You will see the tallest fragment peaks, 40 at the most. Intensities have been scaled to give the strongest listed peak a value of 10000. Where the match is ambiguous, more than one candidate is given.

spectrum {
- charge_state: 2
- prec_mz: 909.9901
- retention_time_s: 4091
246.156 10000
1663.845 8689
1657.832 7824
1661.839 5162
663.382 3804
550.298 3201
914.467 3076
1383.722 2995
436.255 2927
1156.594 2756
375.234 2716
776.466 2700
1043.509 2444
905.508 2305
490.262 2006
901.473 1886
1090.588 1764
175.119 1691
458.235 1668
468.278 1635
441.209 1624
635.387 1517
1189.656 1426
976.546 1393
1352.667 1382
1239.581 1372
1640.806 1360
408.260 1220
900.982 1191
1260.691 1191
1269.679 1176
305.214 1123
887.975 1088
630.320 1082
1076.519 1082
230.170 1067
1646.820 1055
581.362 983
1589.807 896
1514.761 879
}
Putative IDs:
  (+304.21)-MNIIEANVATPDAR - almost certain, 99%
Chemical formula: C71[13C]7H132N20[15N]2O25S
Calculated monoisotopic mass: 1817.9630 Da
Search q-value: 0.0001
Precursor neutral mass: 1817.966 Da
Order taken from the database: P11-D12
Assigned peaks:
175.119  y(1)
246.156  y(2)
305.214  cleaved tag
408.260  a(1)
436.255  b(1)
441.209  y(4)-NH3
458.235  y(4)
550.298  b(2)
630.320  y(6)
635.387  a(3)
663.382  b(3)
776.466  b(4)
900.982  precursor-H2O++
901.473  precursor-NH3++
905.508  b(5)
914.467  y(9)
976.546  b(6)
1043.509  y(10)
1090.588  b(7)
1156.594  y(11)
1189.656  b(8)
1260.691  b(9)
1269.679  y(12)
1383.722  y(13)

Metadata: The enzyme used for digestion was trypsin. Acquisition instrument: Orbitrap Fusion Lumos.